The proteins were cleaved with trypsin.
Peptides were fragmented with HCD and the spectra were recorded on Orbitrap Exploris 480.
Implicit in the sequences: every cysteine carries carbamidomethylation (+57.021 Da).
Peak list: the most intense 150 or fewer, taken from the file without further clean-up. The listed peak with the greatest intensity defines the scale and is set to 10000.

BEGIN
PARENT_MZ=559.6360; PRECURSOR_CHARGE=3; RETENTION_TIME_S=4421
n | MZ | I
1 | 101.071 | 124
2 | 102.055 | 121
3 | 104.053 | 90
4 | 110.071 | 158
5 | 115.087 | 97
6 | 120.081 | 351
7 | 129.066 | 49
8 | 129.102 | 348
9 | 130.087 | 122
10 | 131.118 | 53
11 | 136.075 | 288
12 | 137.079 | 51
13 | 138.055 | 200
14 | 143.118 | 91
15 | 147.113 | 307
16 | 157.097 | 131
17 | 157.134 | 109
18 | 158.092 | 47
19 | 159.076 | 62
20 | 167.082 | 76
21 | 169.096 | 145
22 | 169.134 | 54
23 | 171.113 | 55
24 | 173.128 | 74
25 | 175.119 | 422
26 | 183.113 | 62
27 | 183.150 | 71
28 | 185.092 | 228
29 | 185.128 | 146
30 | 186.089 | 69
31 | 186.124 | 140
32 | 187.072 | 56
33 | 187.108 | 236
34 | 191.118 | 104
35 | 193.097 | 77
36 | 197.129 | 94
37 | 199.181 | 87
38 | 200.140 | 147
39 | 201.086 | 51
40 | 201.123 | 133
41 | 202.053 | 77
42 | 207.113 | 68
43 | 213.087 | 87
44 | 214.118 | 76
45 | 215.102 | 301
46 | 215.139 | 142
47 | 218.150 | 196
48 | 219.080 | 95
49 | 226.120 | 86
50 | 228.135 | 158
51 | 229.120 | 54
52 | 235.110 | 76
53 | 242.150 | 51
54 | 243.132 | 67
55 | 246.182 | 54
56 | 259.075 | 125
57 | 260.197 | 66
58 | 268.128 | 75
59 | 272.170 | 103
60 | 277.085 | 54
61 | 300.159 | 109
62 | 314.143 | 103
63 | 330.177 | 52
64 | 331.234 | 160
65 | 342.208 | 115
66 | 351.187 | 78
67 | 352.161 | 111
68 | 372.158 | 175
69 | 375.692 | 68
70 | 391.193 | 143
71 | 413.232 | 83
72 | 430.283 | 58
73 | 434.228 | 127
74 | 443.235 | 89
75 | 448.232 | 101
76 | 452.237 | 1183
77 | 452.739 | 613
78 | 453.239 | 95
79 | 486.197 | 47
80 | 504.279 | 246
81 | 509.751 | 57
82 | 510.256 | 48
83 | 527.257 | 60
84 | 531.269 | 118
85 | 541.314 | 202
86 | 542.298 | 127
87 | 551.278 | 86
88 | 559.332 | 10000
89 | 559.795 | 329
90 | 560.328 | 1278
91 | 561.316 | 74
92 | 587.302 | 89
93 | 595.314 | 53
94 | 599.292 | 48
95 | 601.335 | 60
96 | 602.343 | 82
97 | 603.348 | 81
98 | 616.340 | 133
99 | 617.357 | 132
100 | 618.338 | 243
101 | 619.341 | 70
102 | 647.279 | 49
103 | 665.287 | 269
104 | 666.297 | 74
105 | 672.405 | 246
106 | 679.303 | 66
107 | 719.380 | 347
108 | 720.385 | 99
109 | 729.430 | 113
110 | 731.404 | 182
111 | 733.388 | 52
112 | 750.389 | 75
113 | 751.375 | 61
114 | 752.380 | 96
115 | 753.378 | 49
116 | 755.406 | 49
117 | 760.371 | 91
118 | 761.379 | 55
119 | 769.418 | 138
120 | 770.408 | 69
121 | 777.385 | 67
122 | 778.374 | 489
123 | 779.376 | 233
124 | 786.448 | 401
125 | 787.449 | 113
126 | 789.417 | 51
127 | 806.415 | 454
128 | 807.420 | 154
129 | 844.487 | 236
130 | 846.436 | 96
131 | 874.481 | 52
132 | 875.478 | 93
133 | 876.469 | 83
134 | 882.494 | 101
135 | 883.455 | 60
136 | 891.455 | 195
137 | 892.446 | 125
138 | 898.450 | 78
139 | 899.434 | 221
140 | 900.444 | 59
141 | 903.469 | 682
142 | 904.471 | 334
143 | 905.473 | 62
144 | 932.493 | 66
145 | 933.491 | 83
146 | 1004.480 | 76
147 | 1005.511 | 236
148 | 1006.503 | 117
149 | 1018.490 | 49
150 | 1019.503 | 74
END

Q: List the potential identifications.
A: VN(+0.98)HPSEILNIGQQVK
How sure: 95%
Other possibilities: none

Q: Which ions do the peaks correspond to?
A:
y1 147.113
y2 246.182
y6 672.405
y7 786.448
y14²⁺ 789.417
b2 215.102
b3 352.161
b6 665.287
b7 778.374
b8 891.455
y1-H2O 129.102
y1-NH3 130.087
y5-NH3 542.298
y7-NH3 769.418
b6-H2O 647.279
b10-NH3²⁺ 551.278
a2 187.108
imm(Q) 101.071
imm(E) 102.055
imm(H) 110.071
b7 isotope 779.376
y7 isotope 787.449